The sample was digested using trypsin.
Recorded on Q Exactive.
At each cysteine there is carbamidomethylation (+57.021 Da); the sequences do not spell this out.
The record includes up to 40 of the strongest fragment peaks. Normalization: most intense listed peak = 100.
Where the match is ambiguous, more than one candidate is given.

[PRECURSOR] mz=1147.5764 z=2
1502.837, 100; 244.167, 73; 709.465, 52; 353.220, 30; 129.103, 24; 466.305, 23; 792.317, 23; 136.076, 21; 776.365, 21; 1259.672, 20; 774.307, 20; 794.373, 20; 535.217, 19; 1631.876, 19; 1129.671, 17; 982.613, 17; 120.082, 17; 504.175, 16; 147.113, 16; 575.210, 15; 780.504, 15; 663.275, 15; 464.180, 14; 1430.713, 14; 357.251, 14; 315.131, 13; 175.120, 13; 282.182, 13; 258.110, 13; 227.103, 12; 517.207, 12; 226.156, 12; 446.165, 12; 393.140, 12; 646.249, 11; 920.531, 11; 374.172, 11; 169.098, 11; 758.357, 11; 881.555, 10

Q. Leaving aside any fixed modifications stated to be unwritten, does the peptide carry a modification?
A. No, nothing to report.

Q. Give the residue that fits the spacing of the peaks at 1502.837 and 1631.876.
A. The interval measures 129.039 and matches glutamate (E), residue mass 129.043.

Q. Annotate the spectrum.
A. 147.113 (y1+), 244.167 (y2+), 357.251 (y3+), 709.465 (y7+), 780.504 (y8+), 881.555 (y9+), 982.613 (y10+), 1129.671 (y11+), 1502.837 (y14+), 1631.876 (y15+), 393.140 (b4+), 464.180 (b5+), 535.217 (b6+), 663.275 (b7+), 792.317 (b8+), 129.103 (y1-H2O+), 226.156 (y2-H2O+), 446.165 (b5-H2O+), 517.207 (b6-H2O+), 646.249 (b7-NH3+), 774.307 (b8-H2O+), 169.098 (internal AP), 227.103 (internal EP), 258.110 (internal QE), 282.182 (internal PAL), 315.131 (internal GDAA), 353.220 (internal APAL), 374.172 (internal PEF), 466.305 (internal PALAI), 120.082 (immonium F), 136.076 (immonium Y)

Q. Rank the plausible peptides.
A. GYGDAAQEPEFFTTAPALAIPK
Conf.: 0.99
Lower-ranked matches: none found